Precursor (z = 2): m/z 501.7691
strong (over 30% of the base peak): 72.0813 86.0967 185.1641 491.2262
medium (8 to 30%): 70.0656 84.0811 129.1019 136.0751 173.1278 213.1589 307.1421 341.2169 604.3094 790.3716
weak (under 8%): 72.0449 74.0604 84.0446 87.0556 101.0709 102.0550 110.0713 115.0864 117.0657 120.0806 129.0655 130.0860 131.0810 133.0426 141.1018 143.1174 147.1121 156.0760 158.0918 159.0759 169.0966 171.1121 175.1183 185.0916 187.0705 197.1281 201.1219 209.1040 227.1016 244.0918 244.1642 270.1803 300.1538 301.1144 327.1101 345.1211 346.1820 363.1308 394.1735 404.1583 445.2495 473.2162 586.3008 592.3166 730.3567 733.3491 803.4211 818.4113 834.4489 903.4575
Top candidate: VIGELPSC[+57.0215]K (0.99)
Molecular formula: C43H75N11O14S
Intensity explained: 79%
Measured neutral mass: 1001.524 Da
Residues whose order the peaks leave open: none
Ions assigned: 147.1121 = y1 +K, 307.1421 = y2 +C[+57.0215], 394.1735 = y3 +S, 491.2262 = y4 +P, 604.3094 = y5 +L, 733.3491 = y6 +E, 790.3716 = y7 +G, 903.4575 = y8 +I, 213.1589 = b2 +VI, 270.1803 = b3 +G, 129.1019 = y1-H2O, 130.0860 = y1-NH3, 473.2162 = y4-H2O, 586.3008 = y5-H2O, 185.1641 = a2, 143.1174 = int. IG-CO, 159.0759 = int. GE-CO, 171.1121 = int. IG, 185.0916 = int. PS, 187.0705 = int. GE, 300.1538 = int. IGE, 327.1101 = int. PSC[+57.0215]-H2O, 345.1211 = int. PSC[+57.0215], 70.0656 = imm(P), 72.0813 = imm(V), 84.0446 = imm(E-H2O), 84.0811 = imm(K-NH3), 86.0967 = imm(L/I), 102.0550 = imm(E), 133.0426 = imm(C(cam))

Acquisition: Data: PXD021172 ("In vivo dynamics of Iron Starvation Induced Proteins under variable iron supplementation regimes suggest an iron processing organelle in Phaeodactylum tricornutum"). This one is from Phaeodactylum tricornutum. Sample conditions: material: cells. Proteolysis was carried out with trypsin. Recorded on Q Exactive Plus.